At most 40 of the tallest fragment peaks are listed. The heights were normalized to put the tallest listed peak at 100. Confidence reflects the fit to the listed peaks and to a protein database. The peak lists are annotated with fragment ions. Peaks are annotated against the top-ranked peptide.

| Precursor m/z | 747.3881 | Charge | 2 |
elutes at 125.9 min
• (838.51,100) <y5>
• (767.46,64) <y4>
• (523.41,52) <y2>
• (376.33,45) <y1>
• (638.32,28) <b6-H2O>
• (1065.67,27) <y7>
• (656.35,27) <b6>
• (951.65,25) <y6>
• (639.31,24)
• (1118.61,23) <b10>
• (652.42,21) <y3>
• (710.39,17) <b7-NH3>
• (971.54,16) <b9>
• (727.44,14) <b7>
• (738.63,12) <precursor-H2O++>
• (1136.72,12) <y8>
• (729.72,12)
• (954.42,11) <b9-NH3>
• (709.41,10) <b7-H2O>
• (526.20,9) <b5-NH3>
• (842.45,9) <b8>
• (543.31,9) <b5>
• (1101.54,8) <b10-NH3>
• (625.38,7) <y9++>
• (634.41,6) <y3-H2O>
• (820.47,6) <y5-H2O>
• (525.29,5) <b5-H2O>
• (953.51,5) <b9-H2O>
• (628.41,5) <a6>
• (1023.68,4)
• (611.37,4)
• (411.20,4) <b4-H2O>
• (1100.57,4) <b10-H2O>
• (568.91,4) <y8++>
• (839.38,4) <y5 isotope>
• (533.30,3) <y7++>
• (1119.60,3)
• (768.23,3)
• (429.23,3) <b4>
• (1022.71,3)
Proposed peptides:
1. EDIANLADEFK(tmt) | 99%
Modifications: a TMT 6/10/11-plex tag on K11 | Elemental formula: C63[13C]4H105N14[15N]O23 | Calculated monoisotopic mass: 1492.7612 Da | Precursor error: +0.3 ppm | Cleavages seen: 9 of 10 | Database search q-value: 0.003 | Neutral mass: 1492.762 Da | Residues the ladder does not order: E1-D2

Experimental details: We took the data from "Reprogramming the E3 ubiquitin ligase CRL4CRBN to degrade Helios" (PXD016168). Taxonomy: Homo sapiens. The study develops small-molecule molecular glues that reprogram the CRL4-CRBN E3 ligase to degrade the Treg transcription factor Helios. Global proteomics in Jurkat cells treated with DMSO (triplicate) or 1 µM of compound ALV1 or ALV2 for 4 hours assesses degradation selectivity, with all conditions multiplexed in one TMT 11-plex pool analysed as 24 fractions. Sample details: run type: fraction series; strain: Jurkat; material: cells; health: T-cell acute lymphoblastic leukemia cell line; time: 4 hours; tmt channels: vehicle (DMSO) x3, ALV1 1 µM, ALV2 1 µM; fraction: 16. The protease here was trypsin. MS2 spectra: CID, acquired on Orbitrap Fusion Lumos. Fragment tolerance: 0.5 m/z.